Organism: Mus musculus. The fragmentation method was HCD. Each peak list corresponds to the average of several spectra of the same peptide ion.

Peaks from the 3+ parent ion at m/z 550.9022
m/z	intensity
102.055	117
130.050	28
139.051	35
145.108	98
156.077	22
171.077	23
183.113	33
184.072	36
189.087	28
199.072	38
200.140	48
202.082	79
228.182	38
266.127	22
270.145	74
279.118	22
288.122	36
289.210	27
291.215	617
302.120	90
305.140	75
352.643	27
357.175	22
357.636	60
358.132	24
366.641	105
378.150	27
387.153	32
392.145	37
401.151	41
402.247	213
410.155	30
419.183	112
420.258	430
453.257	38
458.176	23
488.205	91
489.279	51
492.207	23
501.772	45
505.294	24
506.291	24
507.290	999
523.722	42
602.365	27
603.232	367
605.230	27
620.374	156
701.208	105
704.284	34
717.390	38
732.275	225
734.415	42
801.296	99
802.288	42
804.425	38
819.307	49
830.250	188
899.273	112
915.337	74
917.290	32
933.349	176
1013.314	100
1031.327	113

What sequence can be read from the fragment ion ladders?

Charge 3+ and m/z 550.9022 put the neutral mass of the precursor at 1649.685 Da.

Take water plus a proton (19.018) as the start and read the y series from the C-terminus:
y1 291.215: +272.197 = K(+144.10)
y2 420.258: +129.043 = E
y3 507.290: +87.032 = S
y4 620.374: +113.084 = L/I
y5 734.415: +114.041 = N
From the last y ion to the whole peptide (MH+): 916.28 = a gap, not read here

The b ladder begins at 1.007 (a proton) and is read from the N-terminus:
b 305.140: +304.133 = a gap, perhaps C + G, after taking off the terminal +144.10
b 419.183: +114.043 = N
b 701.208: +282.025 = a gap, not read here
b 830.250: +129.042 = E
b 917.290: +87.040 = S
b 1031.327: +114.037 = N

Putting the steps together: [304.133]N[282.025]ESNLSEK[iTRAQ4plex]. This is not a full sequence. L stands for leucine or isoleucine, which have the same mass.

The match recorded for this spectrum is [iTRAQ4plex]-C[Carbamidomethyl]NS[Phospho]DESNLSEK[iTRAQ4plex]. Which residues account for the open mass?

304.133: [iTRAQ4plex]-C[Carbamidomethyl], 304.133 by calculation
282.025: S[Phospho]D, 282.025 by calculation
Peptide mass: 1649.685 Da (calculated).

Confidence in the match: confident
Peak assignments:
- y1, 291.215
- y2, 420.258
- y3, 507.290
- y4, 620.374
- y5, 734.415
- b1, 305.140
- b2, 419.183
- b4, 701.208
- b5, 830.250
- b6, 917.290
- b7, 1031.327
- y2-H2O, 402.247
- y3-H2O, 489.279
- y4-H2O, 602.365
- y5-NH3, 717.390
- y6-NH3, 804.425
- b3-H3PO4, 488.205
- b4-H3PO4, 603.232
- b5-H3PO4, 732.275
- b6-H3PO4, 819.307
- b6-H2O, 899.273
- b7-H3PO4, 933.349
- b7-H2O, 1013.314
- int SN-H2O, 184.072
- int SN, 202.082
- immonium E, 102.055
- cleaved tag, 145.108